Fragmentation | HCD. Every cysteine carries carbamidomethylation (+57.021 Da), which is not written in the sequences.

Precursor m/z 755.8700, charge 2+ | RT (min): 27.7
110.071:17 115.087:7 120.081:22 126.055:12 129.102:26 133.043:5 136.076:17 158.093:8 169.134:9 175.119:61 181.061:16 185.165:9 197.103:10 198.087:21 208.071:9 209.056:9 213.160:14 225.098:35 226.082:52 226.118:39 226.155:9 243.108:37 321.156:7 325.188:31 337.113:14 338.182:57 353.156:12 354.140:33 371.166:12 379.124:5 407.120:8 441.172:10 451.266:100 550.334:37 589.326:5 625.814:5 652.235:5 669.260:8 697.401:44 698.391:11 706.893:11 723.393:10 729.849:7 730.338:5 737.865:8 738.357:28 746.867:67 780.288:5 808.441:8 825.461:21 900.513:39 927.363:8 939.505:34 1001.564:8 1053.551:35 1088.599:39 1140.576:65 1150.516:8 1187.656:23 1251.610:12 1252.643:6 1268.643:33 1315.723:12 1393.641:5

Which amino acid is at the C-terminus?
Arginine, written R.

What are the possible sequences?
QNQSNNQFVLYR, probability 90%

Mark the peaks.
y1: 175.12
y2: 338.18
y3: 451.27
y4: 550.33
y5: 697.40
y6: 825.46
y7: 939.51
y8: 1053.55
y9: 1140.58
y10: 1268.64
b2: 243.11
b3: 371.17
y1-NH3: 158.09
y2-NH3: 321.16
y6-NH3: 808.44
y10-NH3: 1251.61
y10-H2O^2: 625.81
b2-H2O: 225.10
b2-NH3: 226.08
b3-H2O: 353.16
b3-NH3: 354.14
b4-NH3: 441.17
b6-NH3: 669.26
parent-H2O^2: 746.87
internal VL-CO: 185.17
internal VL: 213.16
imm F: 120.08
imm Y: 136.08